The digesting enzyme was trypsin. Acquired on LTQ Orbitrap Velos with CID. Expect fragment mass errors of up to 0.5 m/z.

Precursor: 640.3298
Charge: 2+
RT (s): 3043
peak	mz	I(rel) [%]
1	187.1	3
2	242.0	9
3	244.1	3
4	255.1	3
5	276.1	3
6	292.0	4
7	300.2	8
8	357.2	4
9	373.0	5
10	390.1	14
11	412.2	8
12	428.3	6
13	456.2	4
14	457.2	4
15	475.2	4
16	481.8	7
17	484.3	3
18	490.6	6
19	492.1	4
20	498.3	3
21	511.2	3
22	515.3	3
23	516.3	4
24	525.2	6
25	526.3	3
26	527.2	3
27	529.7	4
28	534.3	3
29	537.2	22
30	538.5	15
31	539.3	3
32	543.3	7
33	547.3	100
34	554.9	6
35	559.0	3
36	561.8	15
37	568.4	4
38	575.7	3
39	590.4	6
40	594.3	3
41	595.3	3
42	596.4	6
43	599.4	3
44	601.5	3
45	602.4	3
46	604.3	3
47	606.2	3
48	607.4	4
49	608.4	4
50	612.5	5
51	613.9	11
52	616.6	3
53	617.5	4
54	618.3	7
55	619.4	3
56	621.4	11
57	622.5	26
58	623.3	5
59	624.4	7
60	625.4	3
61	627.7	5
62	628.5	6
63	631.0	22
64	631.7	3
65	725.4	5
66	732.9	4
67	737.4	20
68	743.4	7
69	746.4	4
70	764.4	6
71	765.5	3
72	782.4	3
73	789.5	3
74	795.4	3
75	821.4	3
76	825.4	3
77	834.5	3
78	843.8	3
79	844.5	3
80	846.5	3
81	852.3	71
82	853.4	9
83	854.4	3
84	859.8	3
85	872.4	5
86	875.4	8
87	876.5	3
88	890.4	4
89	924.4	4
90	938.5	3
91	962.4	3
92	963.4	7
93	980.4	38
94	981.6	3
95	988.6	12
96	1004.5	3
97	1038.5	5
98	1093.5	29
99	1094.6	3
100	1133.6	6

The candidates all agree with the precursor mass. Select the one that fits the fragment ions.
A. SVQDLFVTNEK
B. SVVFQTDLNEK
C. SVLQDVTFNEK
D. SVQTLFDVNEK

SVLQDVTFNEK (C).

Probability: 99%
Assignments:
y9²⁺ 547.3
y7 852.3
y8 980.4
y9 1093.5
y4 537.2
precursor-H2O²⁺ 631.0
y6 737.4
y9-H2O²⁺ 538.5
y3 390.1
y7 13C 853.4
b3 300.2
b6-H2O 624.4
y8-NH3 963.4
b7 743.4
b5 543.3
b5-H2O 525.2
b4 428.3
b10 1133.6
b7-H2O 725.4
b8-H2O 872.4
b8 890.4
b2 187.1
y9 13C 1094.6
y2 276.1
b9 1004.5
y8-H2O 962.4
y8 13C 981.6
b5-H2O 13C 526.3